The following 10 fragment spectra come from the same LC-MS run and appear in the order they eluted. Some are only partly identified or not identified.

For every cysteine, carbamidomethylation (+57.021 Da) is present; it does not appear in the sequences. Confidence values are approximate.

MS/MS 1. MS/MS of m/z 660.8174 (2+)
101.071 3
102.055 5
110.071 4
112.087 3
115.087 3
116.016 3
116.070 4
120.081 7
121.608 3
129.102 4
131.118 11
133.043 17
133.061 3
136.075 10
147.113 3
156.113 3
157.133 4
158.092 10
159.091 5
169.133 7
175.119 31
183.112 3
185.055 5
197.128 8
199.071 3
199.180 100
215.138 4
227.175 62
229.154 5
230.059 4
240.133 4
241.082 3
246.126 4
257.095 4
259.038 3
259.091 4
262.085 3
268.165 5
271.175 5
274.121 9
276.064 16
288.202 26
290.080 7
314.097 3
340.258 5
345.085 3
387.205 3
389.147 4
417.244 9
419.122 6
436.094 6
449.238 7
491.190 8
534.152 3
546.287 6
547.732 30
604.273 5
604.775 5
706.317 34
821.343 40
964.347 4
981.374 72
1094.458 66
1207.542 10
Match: ILLCDCEELR, probability 99%
Monoisotopic mass: 1319.6214 Da
Matched intensity: 82%
Backbone bonds with an ion: 9 of 9
Protein: Sm protein B (Bma-snr-2, A0A0I9NBF1)
Peaks accounted for:
a2+: 199.180
y7+: 981.374
y8+: 1094.458
b2+: 227.175
y6+: 821.343
y5+: 706.317
y1+: 175.119
y8++: 547.732
y2+: 288.202
C(cam) immonium: 133.043
int. CD: 276.064
y1-NH3+: 158.092
y9+: 1207.542
int. LC: 274.121
y3+: 417.244
y7++: 491.190
int. CE: 290.080
y4+: 546.287
int. CEE: 419.122
int. CDC: 436.094
b3+: 340.258
y2-NH3+: 271.175
E immonium: 102.055
y9++ 13C: 604.775
y9++: 604.273
y7-NH3+: 964.347
int. LC-CO: 246.126
int. LCD: 389.147
int. EE: 259.091
int. CE-CO: 262.085
R-NH3 immonium: 112.087
int. LLC: 387.205
int. DCEE: 534.152
int. EE-H2O: 241.082

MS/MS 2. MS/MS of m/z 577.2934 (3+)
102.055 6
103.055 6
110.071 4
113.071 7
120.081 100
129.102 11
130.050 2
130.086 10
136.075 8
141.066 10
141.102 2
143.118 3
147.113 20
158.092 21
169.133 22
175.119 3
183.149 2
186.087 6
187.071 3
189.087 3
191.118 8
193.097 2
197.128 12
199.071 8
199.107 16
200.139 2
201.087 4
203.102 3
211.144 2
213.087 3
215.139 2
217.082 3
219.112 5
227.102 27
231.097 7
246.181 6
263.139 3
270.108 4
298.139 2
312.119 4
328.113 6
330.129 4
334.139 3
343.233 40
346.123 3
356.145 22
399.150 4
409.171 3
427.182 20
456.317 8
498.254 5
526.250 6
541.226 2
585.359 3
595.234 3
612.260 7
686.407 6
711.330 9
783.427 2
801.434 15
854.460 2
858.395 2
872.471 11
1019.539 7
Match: NAPEEAVFADTEIPVK, probability 99%
Monoisotopic mass: 1728.8570 Da
Matched intensity: 87%
Backbone bonds with an ion: 12 of 15
Protein: Bm8701 (Bm8701, A0A0H5S1Y9)
Peaks accounted for:
F immonium: 120.081
y3+: 343.233
int. PE: 227.102
int. PEE: 356.145
int. PV-CO: 169.133
a2+: 158.092
y1+: 147.113
int. APEE: 427.182
int. PE-CO: 199.107
y7+: 801.434
int. PV: 197.128
y8+: 872.471
y1-H2O+: 129.102
y1-NH3+: 130.086
b7+: 711.330
int. FA-CO: 191.118
int. DT-H2O: 199.071
y4+: 456.317
y9+: 1019.539
b6+: 612.260
int. TE: 231.097
E immonium: 102.055
int. DTE-H2O: 328.113
y2+: 246.181
b2+: 186.087
y6+: 686.407
int. PEEAV: 526.250
int. FA: 219.112
int. EEA: 330.129
int. EA: 201.087
int. EEA-H2O: 312.119
int. TE-H2O: 213.087
int. DTE: 346.123
y5+: 585.359
int. FAD: 334.139
int. TE-CO: 203.102
b6-NH3+: 595.234
int. DT: 217.082
int. DT-CO: 189.087
int. AD: 187.071
int. IP-CO: 183.149
y7-H2O+: 783.427
y8-H2O+: 854.460
int. IP: 211.144
b5+: 541.226
int. APE: 298.139
b8+: 858.395

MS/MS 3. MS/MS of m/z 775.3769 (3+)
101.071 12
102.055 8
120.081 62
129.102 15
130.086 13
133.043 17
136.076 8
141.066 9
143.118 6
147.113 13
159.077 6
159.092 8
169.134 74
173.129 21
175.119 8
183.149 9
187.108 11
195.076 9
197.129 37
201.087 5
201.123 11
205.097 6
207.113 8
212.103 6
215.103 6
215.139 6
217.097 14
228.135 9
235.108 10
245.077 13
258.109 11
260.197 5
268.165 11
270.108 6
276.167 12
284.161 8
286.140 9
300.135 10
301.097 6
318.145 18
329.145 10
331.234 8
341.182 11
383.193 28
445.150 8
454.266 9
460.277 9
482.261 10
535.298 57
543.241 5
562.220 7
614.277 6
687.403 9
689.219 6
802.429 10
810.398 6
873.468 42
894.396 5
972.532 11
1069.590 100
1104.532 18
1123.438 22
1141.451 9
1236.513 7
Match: FSTVDESGCGTIPVADVQEALK isolated at M+1, probability 99%
Monoisotopic mass: 2322.1049 Da
Matched intensity: 81%
Backbone bonds with an ion: 11 of 21
Peaks accounted for:
y10+: 1069.590
int. PV-CO: 169.134
F immonium: 120.081
y10++: 535.298
y8+: 873.468
int. PV: 197.129
int. PVAD: 383.193
b11-H2O+: 1123.438
int. TV-CO: 173.129
b3-H2O+: 318.145
C(cam) immonium: 133.043
y1-H2O+: 129.102
b2-H2O+: 217.097
y1-NH3+: 130.086
y1+: 147.113
int. DE: 245.077
Q immonium: 101.071
int. QE: 258.109
int. VD-CO: 187.108
y9+: 972.532
int. PVA: 268.165
int. TV: 201.123
int. PVADV: 482.261
int. QEA: 329.145
y7+: 802.429
b2+: 235.108
int. VQ: 228.135
int. VAD: 286.140
b11+: 1141.451
y6+: 687.403
int. GT-H2O: 141.066
y4+: 460.277
y3+: 331.234
E immonium: 102.055
a2+: 207.113
b12-H2O+: 1236.513
int. GT: 159.077
int. VD: 215.103
int. TI: 215.139
int. EA: 201.087
y2+: 260.197

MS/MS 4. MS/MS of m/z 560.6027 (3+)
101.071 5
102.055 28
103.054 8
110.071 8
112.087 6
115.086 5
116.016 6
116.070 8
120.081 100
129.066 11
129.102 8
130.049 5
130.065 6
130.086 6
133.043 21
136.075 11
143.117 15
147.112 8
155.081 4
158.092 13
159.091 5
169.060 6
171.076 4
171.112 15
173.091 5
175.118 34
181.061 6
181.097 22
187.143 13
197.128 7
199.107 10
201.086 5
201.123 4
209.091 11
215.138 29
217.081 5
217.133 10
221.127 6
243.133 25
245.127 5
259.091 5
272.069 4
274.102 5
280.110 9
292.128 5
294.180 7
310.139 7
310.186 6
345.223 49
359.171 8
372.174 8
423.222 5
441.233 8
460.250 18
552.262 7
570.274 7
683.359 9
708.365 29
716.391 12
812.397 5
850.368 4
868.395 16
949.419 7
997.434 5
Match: LEEPTLECFTDGLR, probability 99%
Monoisotopic mass: 1678.7872 Da
Matched intensity: 66%
Backbone bonds with an ion: 9 of 13
Peaks accounted for:
F immonium: 120.081
y3+: 345.223
y1+: 175.118
a2+: 215.138
y6+: 708.365
E immonium: 102.055
b2+: 243.133
int. PT-H2O: 181.097
C(cam) immonium: 133.043
y4+: 460.250
y7+: 868.395
int. GL-CO: 143.117
int. GL: 171.112
y1-NH3+: 158.092
int. PT: 199.107
b6+: 683.359
int. EPTL: 441.233
b3+: 372.174
b5-H2O+: 552.262
b5+: 570.274
R-NH3 immonium: 112.087
int. TDG: 274.102
int. EE: 259.091
int. TD: 217.081
y8+: 997.434
b7+: 812.397

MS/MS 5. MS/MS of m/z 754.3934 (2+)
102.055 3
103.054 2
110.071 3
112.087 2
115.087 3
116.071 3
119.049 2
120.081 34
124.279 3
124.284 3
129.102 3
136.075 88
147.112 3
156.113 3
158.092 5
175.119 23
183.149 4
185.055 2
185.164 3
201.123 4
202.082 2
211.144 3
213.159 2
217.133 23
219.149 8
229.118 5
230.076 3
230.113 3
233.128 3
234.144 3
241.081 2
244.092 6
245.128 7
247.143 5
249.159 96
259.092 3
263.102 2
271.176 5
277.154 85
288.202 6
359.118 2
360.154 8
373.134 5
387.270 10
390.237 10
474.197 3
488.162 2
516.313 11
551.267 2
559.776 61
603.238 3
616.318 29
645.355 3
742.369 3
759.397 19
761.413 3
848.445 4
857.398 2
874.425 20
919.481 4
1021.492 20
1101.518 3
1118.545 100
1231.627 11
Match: IYLPFDNEEVLR, probability 99%
Monoisotopic mass: 1506.7718 Da
Matched intensity: 92%
Backbone bonds with an ion: 10 of 11
Peaks accounted for:
y9+: 1118.545
a2+: 249.159
Y immonium: 136.075
b2+: 277.154
y9++: 559.776
F immonium: 120.081
y10++: 616.318
y1+: 175.119
int. PF-CO: 217.133
y7+: 874.425
y8+: 1021.492
y6+: 759.397
y4+: 516.313
y10+: 1231.627
b3+: 390.237
y3+: 387.270
int. PFD: 360.154
int. PF: 245.128
y2+: 288.202
int. NE: 244.092
int. NEE: 373.134
y1-NH3+: 158.092
int. EV: 229.118
y2-NH3+: 271.176
int. EV-CO: 201.123
int. LP-CO: 183.149
y6-NH3+: 742.369
int. LP: 211.144
y5+: 645.355
E immonium: 102.055
int. DN: 230.076
int. EE: 259.092
int. VL-CO: 185.164
y9-NH3+: 1101.518
int. PFDN: 474.197
int. PFDNE: 603.238
int. EE-H2O: 241.081
R-NH3 immonium: 112.087
int. FD: 263.102
y9-NH3++: 551.267
int. VL: 213.159
int. DNE: 359.118
int. DN-CO: 202.082
int. DNEE: 488.162
y7-NH3+: 857.398

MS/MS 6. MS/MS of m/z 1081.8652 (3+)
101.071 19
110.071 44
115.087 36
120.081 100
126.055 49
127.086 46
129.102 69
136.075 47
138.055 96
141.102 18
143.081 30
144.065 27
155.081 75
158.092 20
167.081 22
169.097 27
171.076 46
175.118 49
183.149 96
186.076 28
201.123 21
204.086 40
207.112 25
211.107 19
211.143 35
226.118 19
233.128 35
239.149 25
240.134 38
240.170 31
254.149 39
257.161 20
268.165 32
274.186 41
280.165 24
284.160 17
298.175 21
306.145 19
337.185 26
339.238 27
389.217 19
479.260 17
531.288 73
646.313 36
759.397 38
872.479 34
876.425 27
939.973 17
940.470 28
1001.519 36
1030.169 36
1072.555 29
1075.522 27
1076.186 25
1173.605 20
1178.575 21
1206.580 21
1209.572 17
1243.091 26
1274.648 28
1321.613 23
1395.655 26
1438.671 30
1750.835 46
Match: VGPLSFTEGSNFQKPYSETTAELIDQEVR isolated at M+1, probability 98%
Monoisotopic mass: 3241.5779 Da
Matched intensity: 45%
Backbone bonds with an ion: 16 of 28
Protein: BMA-SPG-7, isoform d (bma-spg-7, A0A0I9NBH9)
Peaks accounted for:
F immonium: 120.081
y4+: 531.288
a2+: 129.102
y1+: 175.118
Y immonium: 136.075
y15+: 1750.835
y2+: 274.186
b3+: 254.149
y6+: 759.397
y5+: 646.313
y8+: 1001.519
y7+: 872.479
int. GPL: 268.165
y25++: 1438.671
y9+: 1072.555
y11+: 1274.648
y16++ 13C: 940.470
precursor-H2O+++: 1075.522
int. PLS-H2O: 280.165
y23++: 1321.613
int. PLS: 298.175
y21++: 1206.580
y1-NH3+: 158.092
y10+: 1173.605
y2-NH3+: 257.161
Q immonium: 101.071
int. KPY: 389.217
y16++: 939.973

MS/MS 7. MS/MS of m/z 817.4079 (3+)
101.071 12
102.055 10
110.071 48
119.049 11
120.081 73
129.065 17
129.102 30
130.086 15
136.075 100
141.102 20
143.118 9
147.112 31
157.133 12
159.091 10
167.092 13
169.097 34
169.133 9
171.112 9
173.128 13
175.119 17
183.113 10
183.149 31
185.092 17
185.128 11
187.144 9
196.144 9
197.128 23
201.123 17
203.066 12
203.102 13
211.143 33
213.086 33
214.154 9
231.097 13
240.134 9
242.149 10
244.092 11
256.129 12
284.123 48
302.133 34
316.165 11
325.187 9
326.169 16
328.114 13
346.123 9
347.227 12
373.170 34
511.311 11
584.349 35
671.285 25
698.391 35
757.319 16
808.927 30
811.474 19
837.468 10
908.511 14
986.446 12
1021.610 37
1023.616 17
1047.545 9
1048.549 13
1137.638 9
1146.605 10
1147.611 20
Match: TEDPDLPAFYYDPLINPIAQR isolated at M+2, probability 90%
Monoisotopic mass: 2447.2009 Da
Matched intensity: 41%
Backbone bonds with an ion: 9 of 20
Peaks accounted for:
Y immonium: 136.075
F immonium: 120.081
y9+: 1021.610
y6+: 698.391
y5+: 584.349
b2-H2O+: 213.086
b6+: 671.285
y7+: 811.474
y1+: 175.119
int. PAFYYD: 757.319
int. PDL: 326.169
b3-H2O+: 328.114
b2+: 231.097
a2+: 203.102
Q immonium: 101.071
b9+: 986.446
y9++: 511.311
int. PAF: 316.165
E immonium: 102.055
int. INP: 325.187
b3+: 346.123

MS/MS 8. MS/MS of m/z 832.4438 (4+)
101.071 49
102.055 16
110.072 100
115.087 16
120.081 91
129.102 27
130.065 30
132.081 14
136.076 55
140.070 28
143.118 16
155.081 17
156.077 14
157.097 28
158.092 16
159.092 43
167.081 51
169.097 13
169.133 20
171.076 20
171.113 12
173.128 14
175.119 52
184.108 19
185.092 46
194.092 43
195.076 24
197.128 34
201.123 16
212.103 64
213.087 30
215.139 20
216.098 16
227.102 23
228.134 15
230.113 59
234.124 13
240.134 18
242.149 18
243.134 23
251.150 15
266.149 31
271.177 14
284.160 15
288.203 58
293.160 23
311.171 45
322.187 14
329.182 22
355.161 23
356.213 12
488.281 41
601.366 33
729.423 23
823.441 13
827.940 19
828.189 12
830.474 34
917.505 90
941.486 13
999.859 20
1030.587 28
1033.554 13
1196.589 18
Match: QTVPSVPEQHVAIHLQSTSQQLSTQLAELR isolated at M+1, probability 90%
Monoisotopic mass: 3324.7426 Da
Matched intensity: 69%
Backbone bonds with an ion: 10 of 29
Protein: BMA-TLN-1, isoform a (bma-tln-1, A0A0J9Y905)
Peaks accounted for:
H immonium: 110.072
y8+: 917.505
b2-H2O+: 212.103
b2+: 230.113
y2+: 288.203
y1+: 175.119
int. PS-H2O: 167.081
a1+: 101.071
int. PS: 185.092
b3-H2O+: 311.171
y4+: 488.281
y7+: 830.474
int. VP: 197.128
y5+: 601.366
int. VPS-H2O: 266.149
b2-NH3+: 213.087
y9+: 1030.587
int. PS-CO: 157.097
int. PEQ: 355.161
int. EL: 243.134
int. PE: 227.102
y6+: 729.423
b3+: 329.182
int. VP-CO: 169.133
int. EL-CO: 215.139
y27+++: 999.859
precursor-NH3++++: 827.940
int. LQ: 242.149
y1-NH3+: 158.092
int. QS: 216.098
E immonium: 102.055
int. VA-CO: 143.118
int. TV: 201.123
int. IH: 251.150
int. VPS: 284.160
int. AIH: 322.187
int. TV-CO: 173.128
y2-NH3+: 271.177
int. VA: 171.113
precursor-NH3++++ 13C: 828.189
y6-H2O++: 356.213

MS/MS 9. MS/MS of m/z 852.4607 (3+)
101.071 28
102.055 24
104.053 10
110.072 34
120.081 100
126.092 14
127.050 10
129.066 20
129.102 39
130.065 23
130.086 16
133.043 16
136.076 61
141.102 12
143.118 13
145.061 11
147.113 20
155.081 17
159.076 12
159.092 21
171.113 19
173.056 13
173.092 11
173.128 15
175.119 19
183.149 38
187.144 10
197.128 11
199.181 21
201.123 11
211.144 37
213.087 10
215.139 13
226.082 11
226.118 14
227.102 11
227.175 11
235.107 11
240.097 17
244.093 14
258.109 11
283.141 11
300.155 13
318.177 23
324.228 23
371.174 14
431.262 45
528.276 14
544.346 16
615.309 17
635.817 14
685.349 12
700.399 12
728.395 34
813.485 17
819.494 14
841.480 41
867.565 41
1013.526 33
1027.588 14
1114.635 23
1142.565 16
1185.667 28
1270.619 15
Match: RELESLLGDEQVASCPLLILGNK isolated at M+1, probability 99%
Monoisotopic mass: 2553.3472 Da
Matched intensity: 45%
Backbone bonds with an ion: 15 of 22
Protein: small monomeric GTPase (Bma-sar-1, A0A1U7F0C2)
Peaks accounted for:
y4+: 431.262
y8+: 867.565
b7+: 841.480
y1-H2O+: 129.102
b6+: 728.395
b9+: 1013.526
Q immonium: 101.071
y11+: 1185.667
E immonium: 102.055
y3+: 318.177
y10+: 1114.635
int. PLL: 324.228
y1+: 147.113
a7+: 813.485
b5+: 615.309
C(cam) immonium: 133.043
y1-NH3+: 130.086
y5+: 544.346
b10+: 1142.565
b11+: 1270.619
b11++: 635.817
b4+: 528.276
int. CPL: 371.174
y9+: 1027.588
a6+: 700.399
b12++: 685.349

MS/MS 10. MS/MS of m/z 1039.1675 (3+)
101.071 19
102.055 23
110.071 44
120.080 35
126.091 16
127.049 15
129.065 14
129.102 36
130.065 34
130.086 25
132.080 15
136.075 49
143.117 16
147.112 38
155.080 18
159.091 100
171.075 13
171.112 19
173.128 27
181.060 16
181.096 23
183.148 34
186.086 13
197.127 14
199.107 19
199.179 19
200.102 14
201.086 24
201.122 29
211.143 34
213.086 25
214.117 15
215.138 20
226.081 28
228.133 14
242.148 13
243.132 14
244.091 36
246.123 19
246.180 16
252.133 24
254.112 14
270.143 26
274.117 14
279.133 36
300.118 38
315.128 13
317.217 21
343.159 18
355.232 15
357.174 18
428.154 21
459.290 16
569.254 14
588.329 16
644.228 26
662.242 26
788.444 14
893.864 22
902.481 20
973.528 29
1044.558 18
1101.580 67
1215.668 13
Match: GDSWTDPSDPTAIAENELIGAANSIEAAAVK isolated at M+2, probability 80%; alternatively GDSWTDPSDPTAIAEN[Deamidated]ELIGAANSIEAAAVK isolated at M+1, probability 10%
A deamidated peptide is hard to tell from a heavier isotope of the unmodified one.
Peaks accounted for for the first candidate:
W immonium: 159.091
y12+: 1101.580
y1+: 147.112
int. DPS: 300.118
y1-H2O+: 129.102
y10+: 973.528
int. PTA: 270.143
b6+: 662.242
b6-H2O+: 644.228
y1-NH3+: 130.086
int. PTA-H2O: 252.133
E immonium: 102.055
y3+: 317.217
b4-H2O+: 428.154
y9+: 902.481
y11+: 1044.558
int. NEL: 357.174
int. EAAA: 343.159
y5+: 459.290
y6+: 588.329
y2+: 246.180
int. LIGA: 355.232
int. AAA: 214.117
int. PSDPTA: 569.254
int. GAA: 200.102
y8+: 788.444
int. AEN: 315.128
int. IGA: 242.148

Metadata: The sample originates from Brugia malayi. The study maps N-linked glycosylation sites across the proteome of the filarial parasite Brugia malayi at three host stages: adult female worms, adult male worms and microfilariae. Tryptic peptides were deglycosylated with PNGase F in 18O water, either without enrichment (total) or after Fbs1-GYR enrichment of N-glycopeptides. Each stage sample was a pooled lysate analysed in technical triplicate. The sample: material: microfilariae; time: microfilariae; treatment: PNGase F deglycosylation in 18O water; extract: total tryptic peptides (no enrichment). The proteins had been digested by trypsin. Measured on Q Exactive (HCD).